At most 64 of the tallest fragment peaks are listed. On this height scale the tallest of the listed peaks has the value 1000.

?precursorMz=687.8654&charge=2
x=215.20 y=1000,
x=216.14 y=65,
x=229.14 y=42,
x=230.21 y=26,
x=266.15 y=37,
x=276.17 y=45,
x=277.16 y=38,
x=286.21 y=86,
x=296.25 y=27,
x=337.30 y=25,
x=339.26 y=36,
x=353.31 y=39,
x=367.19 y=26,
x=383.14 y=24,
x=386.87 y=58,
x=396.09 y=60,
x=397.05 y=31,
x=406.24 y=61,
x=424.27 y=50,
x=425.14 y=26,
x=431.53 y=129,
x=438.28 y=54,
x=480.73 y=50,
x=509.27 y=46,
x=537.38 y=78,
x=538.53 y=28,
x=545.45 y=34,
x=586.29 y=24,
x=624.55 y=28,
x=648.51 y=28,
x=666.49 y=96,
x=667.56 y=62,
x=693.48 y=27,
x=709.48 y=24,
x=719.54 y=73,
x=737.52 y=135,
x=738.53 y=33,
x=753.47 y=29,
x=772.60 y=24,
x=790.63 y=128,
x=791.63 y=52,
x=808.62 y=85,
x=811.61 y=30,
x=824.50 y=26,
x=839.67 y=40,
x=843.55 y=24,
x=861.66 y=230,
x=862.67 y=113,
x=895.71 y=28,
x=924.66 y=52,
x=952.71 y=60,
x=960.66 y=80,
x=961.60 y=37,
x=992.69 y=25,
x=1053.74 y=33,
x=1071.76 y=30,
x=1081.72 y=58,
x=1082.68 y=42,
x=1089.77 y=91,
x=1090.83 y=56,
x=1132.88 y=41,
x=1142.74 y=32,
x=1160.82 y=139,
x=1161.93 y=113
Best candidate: APPASPPTAAVEAPV
ID confidence: very strong
Molecular formula: C62H99N15O20 | Theoretical neutral mass: 1373.7191 Da | Error: -2.1 ppm | Observed mass: 1373.716 Da | Termini: one end was not made by the enzyme
Fragment matches: 215.20 y2, 286.21 y3, 337.30 b4, 719.54 b8, 772.60 b9-H2O, 790.63 b9, 791.63 b9 isotope, 843.55 b10-H2O, 861.66 b10, 862.67 b10 isotope, 960.66 b11, 961.60 b11 isotope, 1071.76 b12-H2O, 1089.77 b12, 1090.83 b12 isotope, 1142.74 b13-H2O, 1160.82 b13, 1161.93 b13 isotope

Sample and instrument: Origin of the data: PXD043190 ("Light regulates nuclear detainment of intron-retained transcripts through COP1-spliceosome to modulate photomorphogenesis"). In terms of species, the sample is from Arabidopsis thaliana. Sample details: genotype: DCS4 overexpression (Flag tag); treatment: immunoprecipitation bait DCS4 (Flag tag). Proteolysis was carried out with trypsin. Recorded with HCD fragmentation (instrument: Orbitrap Fusion). Expect fragment mass errors of up to 0.5 m/z.